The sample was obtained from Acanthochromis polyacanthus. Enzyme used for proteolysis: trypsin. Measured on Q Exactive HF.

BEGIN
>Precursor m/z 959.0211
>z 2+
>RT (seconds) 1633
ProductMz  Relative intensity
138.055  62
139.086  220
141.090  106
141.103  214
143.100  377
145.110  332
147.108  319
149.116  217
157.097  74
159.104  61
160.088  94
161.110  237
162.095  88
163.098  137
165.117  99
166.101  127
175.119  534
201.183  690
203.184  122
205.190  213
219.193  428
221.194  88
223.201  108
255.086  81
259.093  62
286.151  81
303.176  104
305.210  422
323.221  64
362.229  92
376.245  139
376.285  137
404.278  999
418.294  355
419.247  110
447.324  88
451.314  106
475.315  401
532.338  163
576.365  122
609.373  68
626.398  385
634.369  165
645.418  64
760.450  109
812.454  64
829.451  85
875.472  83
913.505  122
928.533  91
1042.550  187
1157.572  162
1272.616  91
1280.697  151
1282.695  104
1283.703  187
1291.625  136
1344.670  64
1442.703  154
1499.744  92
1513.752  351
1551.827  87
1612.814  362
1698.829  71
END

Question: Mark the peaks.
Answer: {"404.278": "b1", "175.119": "y1", "305.210": "intact tag", "475.315": "b2", "626.398": "y5", "1513.752": "y14", "1042.550": "y9", "532.338": "b3", "1157.572": "y10", "1442.703": "y13", "376.285": "a1", "1291.625": "b10", "913.505": "y8", "760.450": "b5", "303.176": "y2", "1272.616": "y11", "447.324": "a2", "875.472": "b6", "286.151": "y2-NH3", "609.373": "y5-NH3", "645.418": "b4", "812.454": "y7"}

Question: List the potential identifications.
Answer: [iTRAQ8plex]-VAGLDDETGEPLIQR, probable, 90%

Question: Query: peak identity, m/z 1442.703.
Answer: The ion y13 accounts for m/z 1442.703: the last 13 residues (GLDDETGEPLIQR), charge 1+.